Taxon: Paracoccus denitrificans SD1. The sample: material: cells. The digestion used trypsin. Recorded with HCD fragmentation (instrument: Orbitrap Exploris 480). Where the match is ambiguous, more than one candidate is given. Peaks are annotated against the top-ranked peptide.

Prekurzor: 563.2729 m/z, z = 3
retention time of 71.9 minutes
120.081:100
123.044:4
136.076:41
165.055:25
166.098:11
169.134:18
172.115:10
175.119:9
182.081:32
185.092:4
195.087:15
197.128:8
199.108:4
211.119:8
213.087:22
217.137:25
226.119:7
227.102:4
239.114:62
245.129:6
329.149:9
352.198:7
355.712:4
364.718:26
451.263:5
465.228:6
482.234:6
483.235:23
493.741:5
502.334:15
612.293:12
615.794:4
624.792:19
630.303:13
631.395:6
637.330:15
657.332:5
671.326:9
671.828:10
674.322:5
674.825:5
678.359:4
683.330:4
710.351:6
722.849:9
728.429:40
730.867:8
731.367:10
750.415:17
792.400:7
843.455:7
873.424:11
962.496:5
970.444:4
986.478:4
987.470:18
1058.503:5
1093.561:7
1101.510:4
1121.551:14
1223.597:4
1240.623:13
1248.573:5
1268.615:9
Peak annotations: imm F (120.081), imm Y (136.076), y1 (182.081), internal TP (199.108), a2 (211.119), internal PQ (226.119), b2 (239.114), internal PF (245.129), y2 (329.149), b4-H2O (465.228), b4 (483.235), b5-H2O (612.293), b5 (630.303), b11-H2O(2+) (671.326), b11-H2O(2+) iso1 (671.828), b6-H2O (683.330), y6 (873.424), y7-NH3 (970.444), y7 (987.470), y8 (1058.503)
Suggested sequence: HTPFFANYRPQFY
Match confidence: confident
Lower-ranked matches: none in contention
PTMs: none; Formula: C83H106N20O19; Error: +1.5 ppm; Source protein: Elongation factor Tu (tuf1, A1B002); Location: 317-329; Precursor neutral mass: 1686.797 Da; Termini: one end was not made by the enzyme